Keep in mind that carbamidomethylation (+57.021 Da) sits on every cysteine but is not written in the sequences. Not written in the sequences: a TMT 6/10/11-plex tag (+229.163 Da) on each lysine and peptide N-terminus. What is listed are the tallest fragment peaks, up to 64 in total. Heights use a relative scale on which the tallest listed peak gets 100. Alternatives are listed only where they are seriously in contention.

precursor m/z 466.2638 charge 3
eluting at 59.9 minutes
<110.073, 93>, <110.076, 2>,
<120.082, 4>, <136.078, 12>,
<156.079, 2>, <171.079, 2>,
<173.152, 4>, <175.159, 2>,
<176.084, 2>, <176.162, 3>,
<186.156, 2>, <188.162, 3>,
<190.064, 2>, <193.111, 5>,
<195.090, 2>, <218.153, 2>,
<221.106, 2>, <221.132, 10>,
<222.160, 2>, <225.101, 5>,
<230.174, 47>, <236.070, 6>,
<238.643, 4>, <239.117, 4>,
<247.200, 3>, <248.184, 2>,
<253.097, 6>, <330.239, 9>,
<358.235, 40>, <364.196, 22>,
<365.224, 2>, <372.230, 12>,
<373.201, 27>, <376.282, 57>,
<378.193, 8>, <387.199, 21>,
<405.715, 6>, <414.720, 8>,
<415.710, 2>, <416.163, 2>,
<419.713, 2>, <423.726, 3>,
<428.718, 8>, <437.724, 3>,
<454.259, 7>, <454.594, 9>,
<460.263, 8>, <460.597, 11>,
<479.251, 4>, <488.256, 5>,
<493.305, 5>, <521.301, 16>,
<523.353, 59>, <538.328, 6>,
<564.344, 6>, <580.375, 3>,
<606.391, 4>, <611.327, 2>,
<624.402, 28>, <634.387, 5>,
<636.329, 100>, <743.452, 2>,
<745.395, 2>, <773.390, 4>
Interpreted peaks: b3+ 636.33, immonium H 110.07, y2+ 523.35, y1+ 376.28, cleaved tag 230.17, b1+ 358.24, y3+ 624.40, b4++ 387.20, b2+ 521.30, y4-H2O++ 372.23, immonium Y 136.08, parent-H2O+++ isotope 460.60, a1+ 330.24, b5-H2O++ 428.72, b4-H2O++ 378.19, parent-H2O+++ 460.26, int(DH) 253.10, a2+ 493.31, int(DH-CO) 225.10, int(HT) 239.12, immonium F 120.08, y3-H2O+ 606.39, b4+ 773.39, b5++ 437.72, a4+ 745.40, int(HT-H2O) 221.11, y4-H2O+ 743.45, int(YDH) 416.16
Peptide matches:
1. QYDHTFK (confidence 99%)
Formula: C59[13C]8H99N13[15N]2O17
Precursor mass error: +10.2 ppm
Intensity explained: 77%
Protein match: Isocitrate dehydrogenase [NADP] (Dhaf_1523, B8FP50)
Location: 216-222
Organism: Desulfitobacterium hafniense

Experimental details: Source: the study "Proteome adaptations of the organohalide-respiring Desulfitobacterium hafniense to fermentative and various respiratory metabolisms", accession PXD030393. Organism of origin: Desulfitobacterium hafniense DCB-2. Experimental condition: strain: DCB-2; material: cells; extract: OFF-Gel peptide fraction; fraction: 09. Digestion was done with trypsin. The spectra come from Orbitrap Fusion Lumos, and fragmentation was by HCD.